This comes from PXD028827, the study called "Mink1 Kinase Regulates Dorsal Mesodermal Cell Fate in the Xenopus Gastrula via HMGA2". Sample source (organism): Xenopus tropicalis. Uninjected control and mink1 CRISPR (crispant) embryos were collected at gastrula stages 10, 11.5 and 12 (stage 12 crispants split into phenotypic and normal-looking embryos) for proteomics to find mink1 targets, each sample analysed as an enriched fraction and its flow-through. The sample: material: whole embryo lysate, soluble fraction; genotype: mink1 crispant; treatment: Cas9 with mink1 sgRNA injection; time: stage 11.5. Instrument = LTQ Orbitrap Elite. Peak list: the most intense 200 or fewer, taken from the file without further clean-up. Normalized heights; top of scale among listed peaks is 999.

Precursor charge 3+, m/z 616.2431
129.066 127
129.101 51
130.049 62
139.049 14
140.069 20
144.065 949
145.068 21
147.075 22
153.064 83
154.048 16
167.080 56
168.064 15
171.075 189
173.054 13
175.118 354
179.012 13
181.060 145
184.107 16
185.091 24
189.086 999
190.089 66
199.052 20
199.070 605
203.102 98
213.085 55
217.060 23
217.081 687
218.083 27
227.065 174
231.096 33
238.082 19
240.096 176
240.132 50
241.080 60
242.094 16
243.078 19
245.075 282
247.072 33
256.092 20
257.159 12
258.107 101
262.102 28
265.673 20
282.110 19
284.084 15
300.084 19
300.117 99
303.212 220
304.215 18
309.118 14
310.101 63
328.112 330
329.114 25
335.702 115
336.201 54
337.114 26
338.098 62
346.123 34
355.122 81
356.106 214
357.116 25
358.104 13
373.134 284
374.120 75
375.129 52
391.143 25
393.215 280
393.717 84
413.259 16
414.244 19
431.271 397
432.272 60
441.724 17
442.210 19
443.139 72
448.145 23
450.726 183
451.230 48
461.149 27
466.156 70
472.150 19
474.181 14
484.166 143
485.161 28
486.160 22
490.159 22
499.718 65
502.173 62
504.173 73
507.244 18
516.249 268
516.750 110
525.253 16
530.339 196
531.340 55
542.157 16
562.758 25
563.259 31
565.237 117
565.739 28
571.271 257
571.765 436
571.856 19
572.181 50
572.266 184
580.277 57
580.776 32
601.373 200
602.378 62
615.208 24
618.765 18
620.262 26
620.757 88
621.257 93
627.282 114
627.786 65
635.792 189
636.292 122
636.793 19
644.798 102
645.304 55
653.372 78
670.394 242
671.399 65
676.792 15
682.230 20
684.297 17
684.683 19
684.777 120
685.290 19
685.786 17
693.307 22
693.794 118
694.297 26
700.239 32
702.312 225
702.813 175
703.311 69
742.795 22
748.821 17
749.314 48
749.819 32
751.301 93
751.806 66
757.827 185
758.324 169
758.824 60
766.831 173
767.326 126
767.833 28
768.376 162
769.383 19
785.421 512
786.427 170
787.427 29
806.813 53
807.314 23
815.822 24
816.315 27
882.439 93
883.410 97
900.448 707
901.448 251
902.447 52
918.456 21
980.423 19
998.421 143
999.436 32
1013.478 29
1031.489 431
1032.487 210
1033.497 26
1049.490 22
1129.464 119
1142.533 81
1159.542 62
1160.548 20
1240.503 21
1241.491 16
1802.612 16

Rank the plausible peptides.
DTEDEQMDDS[Phospho]AVQKR (0.99)

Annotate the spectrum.
m/z 175.118: y(1)
m/z 303.212: y(2)
m/z 431.271: y(3)
m/z 530.339: y(4)
m/z 265.673: y(4)²⁺
m/z 601.373: y(5)
m/z 768.376: y(6)
m/z 883.410: y(7)
m/z 442.210: y(7)²⁺
m/z 998.421: y(8)
m/z 499.718: y(8)²⁺
m/z 1129.464: y(9)
m/z 565.237: y(9)²⁺
m/z 693.794: y(11)²⁺
m/z 751.301: y(12)²⁺
m/z 815.822: y(13)²⁺
m/z 217.081: b(2)
m/z 346.123: b(3)
m/z 461.149: b(4)
m/z 413.259: y(3)-H2O
m/z 414.244: y(3)-NH3
m/z 257.159: y(4)-NH3²⁺
m/z 670.394: y(6)-H3PO4
m/z 335.702: y(6)-H3PO4²⁺
m/z 785.421: y(7)-H3PO4
m/z 393.215: y(7)-H3PO4²⁺
m/z 900.448: y(8)-H3PO4
m/z 980.423: y(8)-H2O
m/z 450.726: y(8)-H3PO4²⁺
m/z 1031.489: y(9)-H3PO4
m/z 516.249: y(9)-H3PO4²⁺
m/z 1159.542: y(10)-H3PO4
m/z 1240.503: y(10)-NH3
m/z 580.277: y(10)-H3PO4²⁺
m/z 620.262: y(10)-H2O²⁺
m/z 620.757: y(10)-NH3²⁺
m/z 644.798: y(11)-H3PO4²⁺
m/z 684.777: y(11)-H2O²⁺
m/z 702.312: y(12)-H3PO4²⁺
m/z 742.795: y(12)-NH3²⁺
m/z 766.831: y(13)-H3PO4²⁺
m/z 806.813: y(13)-H2O²⁺
m/z 199.070: b(2)-H2O
m/z 328.112: b(3)-H2O
m/z 443.139: b(4)-H2O
m/z 572.181: b(5)-H2O
m/z 700.239: b(6)-H2O
m/z 189.086: a(2)
m/z 203.102: internal TE-CO
m/z 213.085: internal TE-H2O
m/z 227.065: internal ED-H2O
m/z 231.096: internal TE
m/z 240.096: internal EQ-H2O
m/z 245.075: internal ED
m/z 247.072: internal MD
m/z 258.107: internal EQ
m/z 355.122: internal DEQ-H2O
m/z 356.106: internal EDE-H2O
m/z 373.134: internal DEQ
m/z 374.120: internal EDE
m/z 375.129: internal QMD
m/z 490.159: internal QMDD
m/z 502.173: internal EDEQ
m/z 504.173: internal DEQM
m/z 190.089: a(2) 13C
m/z 218.083: b(2) 13C
m/z 304.215: y(2) 13C
m/z 329.114: b(3)-H2O 13C
m/z 336.201: y(6)-H3PO4²⁺ 13C
m/z 357.116: internal EDE-H2O 13C
m/z 393.717: y(7)-H3PO4²⁺ 13C
m/z 432.272: y(3) 13C
m/z 451.230: y(8)-H3PO4²⁺ 13C
m/z 516.750: y(9)-H3PO4²⁺ 13C
m/z 531.340: y(4) 13C
m/z 565.739: y(9)²⁺ 13C
m/z 580.776: y(10)-H3PO4²⁺ 13C
m/z 602.378: y(5) 13C
m/z 621.257: y(10)-NH3²⁺ 13C
m/z 645.304: y(11)-H3PO4²⁺ 13C
m/z 671.399: y(6)-H3PO4 13C
m/z 685.290: y(11)-H2O²⁺ 13C
m/z 685.786: y(11)-H2O²⁺ 13C2
m/z 694.297: y(11)²⁺ 13C
m/z 702.813: y(12)-H3PO4²⁺ 13C
m/z 703.311: y(12)-H3PO4²⁺ 13C2
m/z 751.806: y(12)²⁺ 13C
m/z 767.326: y(13)-H3PO4²⁺ 13C
m/z 767.833: y(13)-H3PO4²⁺ 13C2
m/z 769.383: y(6) 13C
m/z 786.427: y(7)-H3PO4 13C
m/z 787.427: y(7)-H3PO4 13C2
m/z 807.314: y(13)-H2O²⁺ 13C
m/z 816.315: y(13)²⁺ 13C
m/z 901.448: y(8)-H3PO4 13C
m/z 902.447: y(8)-H3PO4 13C2
m/z 999.436: y(8) 13C
m/z 1032.487: y(9)-H3PO4 13C
m/z 1033.497: y(9)-H3PO4 13C2
m/z 1160.548: y(10)-H3PO4 13C
m/z 1241.491: y(10)-NH3 13C

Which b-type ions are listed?
b2, b3 and b4.

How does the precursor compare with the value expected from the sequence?
The m/z calculates to 616.2435, so the error is -0.7 ppm.

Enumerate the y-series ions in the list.
y1, y2, y3, y4, y5, y6, y7, y8, y9, y11, y12 and y13.